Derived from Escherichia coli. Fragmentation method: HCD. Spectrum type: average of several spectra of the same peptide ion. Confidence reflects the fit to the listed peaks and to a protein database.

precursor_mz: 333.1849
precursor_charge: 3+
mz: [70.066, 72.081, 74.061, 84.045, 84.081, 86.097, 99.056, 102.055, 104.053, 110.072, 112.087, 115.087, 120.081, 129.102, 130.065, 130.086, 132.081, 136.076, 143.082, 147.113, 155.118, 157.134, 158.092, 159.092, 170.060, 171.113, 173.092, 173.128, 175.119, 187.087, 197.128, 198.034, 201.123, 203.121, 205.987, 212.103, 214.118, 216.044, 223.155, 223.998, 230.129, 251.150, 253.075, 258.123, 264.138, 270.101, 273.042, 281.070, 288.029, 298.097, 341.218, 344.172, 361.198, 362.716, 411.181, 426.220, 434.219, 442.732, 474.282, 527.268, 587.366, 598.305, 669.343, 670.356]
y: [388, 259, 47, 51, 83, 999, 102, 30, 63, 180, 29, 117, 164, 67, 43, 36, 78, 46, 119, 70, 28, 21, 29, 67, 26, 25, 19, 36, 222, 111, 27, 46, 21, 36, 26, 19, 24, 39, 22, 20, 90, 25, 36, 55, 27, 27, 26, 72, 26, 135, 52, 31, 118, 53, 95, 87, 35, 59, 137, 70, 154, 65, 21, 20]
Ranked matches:
1) LC(cam)HIIWR - 99%
Modified residues: carbamidomethylation on C2 | Formula: C46H72N14O9S | Calculated mass: 996.5327 Da | Stretches of unproven order: none
What each peak is:
y1 175.119
y2 361.198
y3 474.282
y4 587.366
y5++ 362.716
y6++ 442.732
b3 411.181
y1-NH3 158.092
y2-NH3 344.172
y6-NH3++ 434.219
HI-CO internal 223.155
HI internal 251.150
C(cam)H-CO internal 270.101
C(cam)H internal 298.097
L/I immonium 86.097
H immonium 110.072
R-NH3 immonium 112.087
W immonium 159.092